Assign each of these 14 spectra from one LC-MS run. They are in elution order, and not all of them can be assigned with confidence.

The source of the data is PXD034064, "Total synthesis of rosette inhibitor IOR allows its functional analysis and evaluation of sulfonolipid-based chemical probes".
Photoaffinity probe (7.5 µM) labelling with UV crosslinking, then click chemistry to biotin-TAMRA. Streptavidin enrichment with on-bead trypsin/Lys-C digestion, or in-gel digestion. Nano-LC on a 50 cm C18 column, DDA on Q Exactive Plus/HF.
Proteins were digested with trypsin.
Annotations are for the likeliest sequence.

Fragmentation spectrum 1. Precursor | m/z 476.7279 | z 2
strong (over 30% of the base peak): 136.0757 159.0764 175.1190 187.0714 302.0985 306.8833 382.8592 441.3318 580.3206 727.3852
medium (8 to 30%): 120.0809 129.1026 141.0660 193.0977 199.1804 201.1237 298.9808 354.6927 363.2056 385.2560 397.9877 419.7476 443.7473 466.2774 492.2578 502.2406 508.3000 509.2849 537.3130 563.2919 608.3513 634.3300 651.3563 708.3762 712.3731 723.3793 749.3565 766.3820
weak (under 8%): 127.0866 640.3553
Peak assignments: 175.12: y1 +R, 509.28: y3 +YK(+43.01), 580.32: y4 +A, 651.36: y5 +A, 766.38: y6 +D, 187.07: b2 +DA, 302.10: b3 +D, 492.26: y3-17, 563.29: y4-17, 634.33: y5-17, 749.36: y6-17, 159.08: a2, 136.08: immonium Y
Assignment: DADAAYK(+43.01)R, probability 85%
Calculated mass: 951.4410 Da
Error: +0.3 ppm
Explained intensity: 42%
Bonds covered: 5 of 7
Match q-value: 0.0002
Taxon: Salpingoeca rosetta

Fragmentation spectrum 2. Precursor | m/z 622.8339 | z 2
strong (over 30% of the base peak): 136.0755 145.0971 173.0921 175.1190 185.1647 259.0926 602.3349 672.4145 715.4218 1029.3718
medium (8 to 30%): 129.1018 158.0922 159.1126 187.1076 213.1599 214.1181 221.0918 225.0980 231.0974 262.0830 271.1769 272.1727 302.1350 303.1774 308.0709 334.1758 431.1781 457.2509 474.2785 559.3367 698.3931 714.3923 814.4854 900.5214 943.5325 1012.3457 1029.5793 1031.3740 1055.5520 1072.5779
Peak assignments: 175.12: y1 +R, 303.18: y2 +Q, 474.28: y3 +K(+43.01), 602.33: y4 +Q, 715.42: y5 +L, 814.49: y6 +V, 943.53: y7 +E, 1072.58: y8 +E, 173.09: b2 +TA, 302.14: b3 +E, 431.18: b4 +E, 158.09: y1-17, 457.25: y3-17, 698.39: y5-17, 1055.55: y8-17, 145.10: a2, 185.16: int. VL-28, 213.16: int. VL, 231.10: int. EE-28, 259.09: int. EE
Assignment: TAEEVLQK(+43.01)QR, probability 90%
Calculated mass: 1243.6521 Da
Error: +0.9 ppm
Explained intensity: 65%
Bonds covered: 8 of 9
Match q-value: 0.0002
Taxon: Salpingoeca rosetta

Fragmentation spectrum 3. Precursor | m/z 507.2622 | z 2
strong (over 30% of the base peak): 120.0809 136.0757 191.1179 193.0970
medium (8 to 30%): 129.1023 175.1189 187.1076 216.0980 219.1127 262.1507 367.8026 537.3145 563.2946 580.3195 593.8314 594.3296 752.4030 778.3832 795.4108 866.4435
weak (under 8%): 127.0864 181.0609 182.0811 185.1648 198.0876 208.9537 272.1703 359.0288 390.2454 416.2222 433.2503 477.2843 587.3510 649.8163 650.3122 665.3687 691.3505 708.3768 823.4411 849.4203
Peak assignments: 175.12: y1 +R, 262.15: y2 +S, 433.25: y3 +K(+43.01), 580.32: y4 +F, 708.38: y5 +Q, 795.41: y6 +S, 866.44: y7 +A, 219.11: b2 +FA, 416.22: y3-17, 563.29: y4-17, 691.35: y5-17, 778.38: y6-17, 849.42: y7-17, 191.12: a2, 198.09: int. SQ-18, 216.10: int. SQ, 120.08: immonium F
Assignment: FASQFK(+43.01)SR, probability 90%
Calculated mass: 1012.5090 Da
Error: +0.8 ppm
Explained intensity: 54%
Bonds covered: 7 of 7
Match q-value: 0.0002
Taxon: Salpingoeca rosetta

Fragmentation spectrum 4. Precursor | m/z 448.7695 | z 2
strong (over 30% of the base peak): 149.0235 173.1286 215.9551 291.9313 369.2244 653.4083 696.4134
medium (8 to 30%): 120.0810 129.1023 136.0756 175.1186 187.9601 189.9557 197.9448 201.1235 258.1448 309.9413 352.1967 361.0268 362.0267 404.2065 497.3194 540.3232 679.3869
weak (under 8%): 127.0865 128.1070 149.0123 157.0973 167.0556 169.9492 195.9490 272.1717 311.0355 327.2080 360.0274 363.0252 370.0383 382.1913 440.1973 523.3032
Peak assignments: 175.12: y1 +R, 272.17: y2 +P, 369.22: y3 +P, 540.32: y4 +K(+43.01), 696.41: y6 +GV, 201.12: b2 +SI, 258.14: b3 +G, 352.20: y3-17, 523.30: y4-17, 679.39: y6-17, 173.13: a2
Assignment: SIGVK(+43.01)PPR, probability 85%
Calculated mass: 895.5240 Da
Error: +0.6 ppm
Explained intensity: 37%
Bonds covered: 6 of 7
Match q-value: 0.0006
Taxon: Salpingoeca rosetta

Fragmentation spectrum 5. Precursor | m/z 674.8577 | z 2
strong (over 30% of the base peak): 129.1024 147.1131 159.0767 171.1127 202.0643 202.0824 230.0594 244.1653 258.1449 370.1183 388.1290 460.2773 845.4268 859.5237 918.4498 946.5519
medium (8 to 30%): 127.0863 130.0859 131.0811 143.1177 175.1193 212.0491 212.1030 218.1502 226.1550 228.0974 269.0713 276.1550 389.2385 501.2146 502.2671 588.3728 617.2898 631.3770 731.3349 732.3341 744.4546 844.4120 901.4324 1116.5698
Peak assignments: 147.11: y1 +K, 276.16: y2 +E, 389.24: y3 +L, 460.28: y4 +A, 631.38: y5 +K(+43.01), 744.45: y6 +I, 159.08: b2 +AS, 129.10: y1-18, 130.09: y1-17, 258.14: y2-18, 228.10: b3-18, 131.08: a2
Assignment: ASSNSGTIK(+43.01)ALEK, probability 25%; alternatively (+43.01)-ASSNSGTIKALEK, probability 15%

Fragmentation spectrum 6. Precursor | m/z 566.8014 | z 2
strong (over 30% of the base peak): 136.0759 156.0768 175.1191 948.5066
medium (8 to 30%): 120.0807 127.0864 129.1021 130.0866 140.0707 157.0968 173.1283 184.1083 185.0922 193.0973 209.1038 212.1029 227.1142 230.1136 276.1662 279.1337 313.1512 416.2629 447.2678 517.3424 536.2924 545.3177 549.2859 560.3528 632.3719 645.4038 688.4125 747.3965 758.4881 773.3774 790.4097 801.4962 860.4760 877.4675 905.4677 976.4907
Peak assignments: 175.12: y1 +R, 276.17: y2 +T, 447.27: y3 +K(+43.01), 560.35: y4 +I, 790.41: y6 +DD, 230.11: b2 +QT, 773.38: y6-17, 212.10: b2-18
Assignment: QTLDDIK(+43.01)TR, probability 90%
Calculated mass: 1131.5884 Da
Error: -0.1 ppm
Explained intensity: 18%
Bonds covered: 6 of 8
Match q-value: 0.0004
Taxon: Salpingoeca rosetta

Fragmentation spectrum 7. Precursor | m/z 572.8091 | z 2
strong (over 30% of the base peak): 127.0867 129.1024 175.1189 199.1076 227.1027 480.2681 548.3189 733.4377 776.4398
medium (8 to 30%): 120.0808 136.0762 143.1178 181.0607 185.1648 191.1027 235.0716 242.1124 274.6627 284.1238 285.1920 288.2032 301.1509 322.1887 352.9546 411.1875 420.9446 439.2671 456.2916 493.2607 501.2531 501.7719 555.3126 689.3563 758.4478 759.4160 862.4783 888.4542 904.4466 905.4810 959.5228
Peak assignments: 175.12: y1 +R, 288.20: y2 +L, 548.32: y4 +PY, 776.44: y6 +GK(+43.01), 905.48: y7 +E, 501.77: y8^2 +P, 759.42: y6-17, 888.45: y7-17, 493.26: y8-17^2, 284.12: int. PEG, 136.08: immonium Y
Assignment: AAPEGK(+43.01)PYLR, probability 50%; alternatively (+43.01)-AAPEGKPYLR, probability 35%

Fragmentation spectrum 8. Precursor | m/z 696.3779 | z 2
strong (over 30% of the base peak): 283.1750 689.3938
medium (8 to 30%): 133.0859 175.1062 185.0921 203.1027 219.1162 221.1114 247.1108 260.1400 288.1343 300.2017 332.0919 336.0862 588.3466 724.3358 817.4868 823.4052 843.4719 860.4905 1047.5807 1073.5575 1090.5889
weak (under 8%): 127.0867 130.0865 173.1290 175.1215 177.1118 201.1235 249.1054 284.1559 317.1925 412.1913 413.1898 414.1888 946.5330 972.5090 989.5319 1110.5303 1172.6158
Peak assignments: 175.12: y1 +R, 317.19: y3 +AA, 588.35: y6 +GTL, 689.39: y7 +T, 860.49: y8 +K(+43.01), 989.53: y9 +E, 1090.59: y10 +T, 203.10: b2 +TT, 843.47: y8-17, 972.51: y9-17, 1073.56: y10-17, 1172.62: y11-17, 185.09: b2-18, 284.16: b3-18, 175.11: a2
Assignment: TTVTEK(+43.01)TGTLAAR, probability 90%
Calculated mass: 1390.7416 Da
Error: -0.3 ppm
Explained intensity: 36%
Bonds covered: 8 of 12
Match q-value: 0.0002
Taxon: Salpingoeca rosetta

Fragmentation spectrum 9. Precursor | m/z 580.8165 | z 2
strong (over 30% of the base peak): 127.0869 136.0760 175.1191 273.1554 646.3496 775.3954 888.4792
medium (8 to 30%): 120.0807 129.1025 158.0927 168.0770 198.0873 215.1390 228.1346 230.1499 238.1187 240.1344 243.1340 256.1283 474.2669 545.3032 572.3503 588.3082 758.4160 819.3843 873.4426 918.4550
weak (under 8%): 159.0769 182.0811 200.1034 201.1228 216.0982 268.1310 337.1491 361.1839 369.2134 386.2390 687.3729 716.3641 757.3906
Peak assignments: 175.12: y1 +R, 361.18: y3 +AD, 474.27: y4 +L, 545.30: y5 +A, 646.35: y6 +T, 775.40: y7 +E, 888.48: y8 +L, 273.16: b2 +TK(+43.01), 386.24: b3 +L, 687.37: b6 +ETA, 158.09: y1-17, 757.39: y7-18, 256.13: b2-17, 369.21: b3-17, 215.14: int. LE-28, 243.13: int. LE
Assignment: TK(+43.01)LETALADR, probability 80%; alternatively (+43.01)-TKLETALADR, probability 10%
Taxon: Salpingoeca rosetta

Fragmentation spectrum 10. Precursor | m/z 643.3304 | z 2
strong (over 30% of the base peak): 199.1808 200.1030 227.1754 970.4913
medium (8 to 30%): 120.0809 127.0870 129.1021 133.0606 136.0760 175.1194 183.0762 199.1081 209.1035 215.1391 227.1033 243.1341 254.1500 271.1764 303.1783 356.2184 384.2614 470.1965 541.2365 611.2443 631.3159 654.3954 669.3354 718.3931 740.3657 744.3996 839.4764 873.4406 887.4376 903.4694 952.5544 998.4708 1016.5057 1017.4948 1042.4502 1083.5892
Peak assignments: nothing assigned
Assignment: no peptide assigned

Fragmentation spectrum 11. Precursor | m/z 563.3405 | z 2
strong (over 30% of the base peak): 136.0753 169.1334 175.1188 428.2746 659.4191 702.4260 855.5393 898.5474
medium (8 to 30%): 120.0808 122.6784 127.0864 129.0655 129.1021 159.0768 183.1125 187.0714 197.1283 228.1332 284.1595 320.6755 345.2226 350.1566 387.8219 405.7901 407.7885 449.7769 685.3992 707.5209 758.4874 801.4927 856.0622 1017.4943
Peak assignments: 175.12: y1 +R, 345.22: y3 +GL, 702.43: y6 +SVK(+43.01), 801.49: y7 +V, 898.55: y8 +P, 449.78: y8^2, 129.07: b2 +GA, 228.13: b3 +V, 685.40: y6-17, 284.16: int. PVS
Assignment: GAVPVSVK(+43.01)GLR, probability 80%

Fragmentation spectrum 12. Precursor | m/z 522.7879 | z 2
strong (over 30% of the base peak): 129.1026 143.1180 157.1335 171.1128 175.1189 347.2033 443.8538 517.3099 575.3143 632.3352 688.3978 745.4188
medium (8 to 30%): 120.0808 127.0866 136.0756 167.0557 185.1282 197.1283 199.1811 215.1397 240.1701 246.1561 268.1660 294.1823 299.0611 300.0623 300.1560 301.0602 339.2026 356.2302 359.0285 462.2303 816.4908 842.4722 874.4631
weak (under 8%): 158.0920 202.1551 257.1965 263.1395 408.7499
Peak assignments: 175.12: y1 +R, 246.16: y2 +A, 517.31: y5 +GTL, 632.34: y6 +N(+0.98), 745.42: y7 +I, 874.46: y8 +E, 171.11: b2 +GL, 300.16: b3 +E, 158.09: y1-17, 143.12: a2
Assignment: GLEIN(+0.98)GTLAR, probability 99%
Calculated mass: 1043.5611 Da
Error: +0.1 ppm
Explained intensity: 39%
Bonds covered: 6 of 9
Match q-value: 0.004
Taxon: Salpingoeca rosetta

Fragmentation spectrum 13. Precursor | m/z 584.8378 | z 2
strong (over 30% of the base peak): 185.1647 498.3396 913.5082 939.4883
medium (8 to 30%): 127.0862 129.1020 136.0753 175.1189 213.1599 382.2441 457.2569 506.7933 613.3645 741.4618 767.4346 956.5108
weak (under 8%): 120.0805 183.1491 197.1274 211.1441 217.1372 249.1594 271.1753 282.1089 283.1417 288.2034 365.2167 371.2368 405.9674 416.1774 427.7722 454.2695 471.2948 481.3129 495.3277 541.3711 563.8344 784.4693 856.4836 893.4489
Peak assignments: nothing assigned
Assignment: not identified

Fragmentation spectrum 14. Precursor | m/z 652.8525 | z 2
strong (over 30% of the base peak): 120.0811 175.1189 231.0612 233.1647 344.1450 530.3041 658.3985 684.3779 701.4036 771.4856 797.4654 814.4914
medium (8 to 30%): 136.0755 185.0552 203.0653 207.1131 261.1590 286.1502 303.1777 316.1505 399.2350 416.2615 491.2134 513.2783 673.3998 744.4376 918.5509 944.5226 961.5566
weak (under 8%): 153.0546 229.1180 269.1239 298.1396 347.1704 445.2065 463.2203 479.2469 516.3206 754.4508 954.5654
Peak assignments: 175.12: y1 +R, 303.18: y2 +Q, 416.26: y3 +I, 530.30: y4 +N, 701.40: y5 +K(+43.01), 814.49: y6 +I, 961.56: y7 +F, 231.06: b2 +DD, 344.15: b3 +L, 491.21: b4 +F, 286.15: y2-17, 399.24: y3-17, 513.28: y4-17, 684.38: y5-17, 797.47: y6-17, 944.52: y7-17, 203.07: a2, 316.15: a3, 463.22: a4, 229.12: int. DL, 233.16: int. LF-28, 261.16: int. LF, 120.08: immonium F
Assignment: DDLFIK(+43.01)NIQR, probability 90%
Calculated mass: 1303.6884 Da
Error: +1.5 ppm
Explained intensity: 75%
Bonds covered: 8 of 9
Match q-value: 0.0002
Taxon: Salpingoeca rosetta